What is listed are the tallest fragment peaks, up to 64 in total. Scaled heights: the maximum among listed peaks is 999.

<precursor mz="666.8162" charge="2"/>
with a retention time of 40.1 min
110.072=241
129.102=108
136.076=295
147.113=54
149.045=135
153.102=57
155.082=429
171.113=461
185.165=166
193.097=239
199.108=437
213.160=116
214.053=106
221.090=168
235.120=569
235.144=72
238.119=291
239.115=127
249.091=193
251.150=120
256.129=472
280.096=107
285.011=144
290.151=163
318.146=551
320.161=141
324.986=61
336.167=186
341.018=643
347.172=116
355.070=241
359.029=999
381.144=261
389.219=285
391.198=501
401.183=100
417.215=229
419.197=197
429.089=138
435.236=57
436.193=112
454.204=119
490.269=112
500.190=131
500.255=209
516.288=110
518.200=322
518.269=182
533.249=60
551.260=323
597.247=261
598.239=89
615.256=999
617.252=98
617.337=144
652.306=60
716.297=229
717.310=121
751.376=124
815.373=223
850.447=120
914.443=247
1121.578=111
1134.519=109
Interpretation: TPGYVVTPHTM(ox)N (99%)
Modifications: oxidation on M11
Monoisotopic mass: 1331.6180 Da
Error: -0.1 ppm
Explained intensity: 70%
Bond coverage: 9 of 11
Protein match: Glutamine--tRNA ligase (QARS1, P47897)
Location: 240-251
Organism: Homo sapiens
Order taken from the database: T1-P2, M11-N12
Fragment assignments:
110.072=241 immonium H
129.102=108 unknown
136.076=295 immonium Y
147.113=54 unknown
149.045=135 unknown
153.102=57 unknown
155.082=429 int PG
171.113=461 a2
185.165=166 unknown
193.097=239 int GY-CO
199.108=437 b2
213.160=116 unknown
214.053=106 unknown
221.090=168 int GY
235.120=569 int PH
235.144=72 unknown
238.119=291 b3-H2O
239.115=127 int HT
249.091=193 int TM(ox)
251.150=120 unknown
256.129=472 b3
280.096=107 y2
285.011=144 unknown
290.151=163 unknown
318.146=551 int PGY
320.161=141 int GYV
324.986=61 unknown
336.167=186 int TPH
341.018=643 unknown
347.172=116 unknown
355.070=241 unknown
359.029=999 unknown
381.144=261 y3
389.219=285 unknown
391.198=501 a4
401.183=100 b4-H2O
417.215=229 int PGYV
419.197=197 b4
429.089=138 unknown
435.236=57 int VTPH
436.193=112 unknown
454.204=119 y4-CH4SO
490.269=112 a5
500.190=131 y4-H2O
500.255=209 b5-H2O
516.288=110 unknown
518.200=322 y4
518.269=182 b5
533.249=60 unknown
551.260=323 y5-CH4SO
597.247=261 y5-H2O
598.239=89 unknown
615.256=999 y5
617.252=98 unknown
617.337=144 b6
652.306=60 y6-CH4SO
716.297=229 y6
717.310=121 unknown
751.376=124 y7-CH4SO
815.373=223 y7
850.447=120 y8-CH4SO
914.443=247 y8
1121.578=111 unknown
1134.519=109 y10

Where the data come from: This sample is of Homo sapiens origin. Fragmentation | HCD.